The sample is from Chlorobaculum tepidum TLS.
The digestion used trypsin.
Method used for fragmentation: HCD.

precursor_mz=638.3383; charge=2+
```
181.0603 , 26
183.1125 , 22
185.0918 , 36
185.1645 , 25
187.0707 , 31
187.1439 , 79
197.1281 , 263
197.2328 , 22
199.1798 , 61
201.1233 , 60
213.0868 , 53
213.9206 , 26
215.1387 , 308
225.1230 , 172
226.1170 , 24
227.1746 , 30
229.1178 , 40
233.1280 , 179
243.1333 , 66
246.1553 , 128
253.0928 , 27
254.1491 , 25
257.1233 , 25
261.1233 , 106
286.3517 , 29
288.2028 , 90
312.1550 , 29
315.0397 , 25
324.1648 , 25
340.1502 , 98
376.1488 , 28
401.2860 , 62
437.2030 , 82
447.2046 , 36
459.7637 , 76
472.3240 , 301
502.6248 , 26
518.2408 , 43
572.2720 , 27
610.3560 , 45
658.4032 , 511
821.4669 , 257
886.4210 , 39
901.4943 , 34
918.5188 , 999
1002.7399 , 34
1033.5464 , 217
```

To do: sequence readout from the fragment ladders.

The neutral mass is 1274.662 Da for the 2+ precursor at m/z 638.3383.

y ions: C-terminus first, starting mass water plus a proton (19.018):
y2 288.2028: +269.1850 = maybe L/I + R; order not shown
y3 401.2860: +113.0832 = L/I
y4 472.3240: +71.0380 = A
y5 658.4032: +186.0792 = W
y6 821.4669: +163.0637 = Y
y7 918.5188: +97.0519 = P
y8 1033.5464: +115.0276 = D
Last y ion to MH+: 242.12 = maybe E + L/I, or K + N; order not shown

So far the sequence reads [gap 242.12]DPYWAL[gap 269.1850], with masses in place of the unread parts. Any L could be I.

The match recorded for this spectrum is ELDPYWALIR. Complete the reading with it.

EL accounts for the 242.12 gap (calc. 242.127).
IR accounts for the 269.1850 gap (calc. 269.185).
Calculated mass 1274.666 Da; observed 1274.662 Da.

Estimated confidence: confident, 99%
Fragment ions: 185.0918 = DP-CO internal, 199.1798 = LI-CO internal, 201.1233 = LD-CO internal, 213.0868 = DP internal, 215.1387 = a2, 225.1230 = b2-H2O, 227.1746 = LI internal, 229.1178 = LD internal, 233.1280 = PY-CO internal, 243.1333 = b2, 261.1233 = PY internal, 288.2028 = y2, 340.1502 = b3-H2O, 376.1488 = DPY internal, 401.2860 = y3, 437.2030 = b4-H2O, 447.2046 = PYW internal, 459.7637 = y7 2+, 472.3240 = y4, 518.2408 = PYWA internal, 658.4032 = y5, 821.4669 = y6, 901.4943 = y7-NH3, 918.5188 = y7, 1033.5464 = y8